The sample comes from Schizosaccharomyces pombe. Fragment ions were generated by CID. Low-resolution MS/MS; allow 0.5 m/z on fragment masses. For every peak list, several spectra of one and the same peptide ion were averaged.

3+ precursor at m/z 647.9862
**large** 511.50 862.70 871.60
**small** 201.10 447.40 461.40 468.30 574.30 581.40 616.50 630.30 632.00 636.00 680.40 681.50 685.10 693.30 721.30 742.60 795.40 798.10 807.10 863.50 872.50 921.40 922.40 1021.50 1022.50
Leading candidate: TVEEDHPIPEDVLSAYK (0.99)
Molecular formula: C86H132N20O31
Bond coverage: 7 of 16
Protein: Plasma membrane ATPase 1 (pma1, P09627)
Protein positions: 481-497
Protein's organism: Schizosaccharomyces pombe
Residues the ladder does not order: T1-V2, D5-I8, P9-E10, L13-K17
Interpreted peaks:
b(2): 201.10
b(8)++: 461.40
y(9)++: 511.50
y(5): 581.40
y(6): 680.40
y(13)++: 742.60
y(7): 795.40
y(14)++: 807.10
y(15)-H2O++ or y(15)-NH3++: 862.70
y(15)++: 871.60
b(8): 921.40
b(8) M+1: 922.40
y(9): 1021.50
y(9) M+1: 1022.50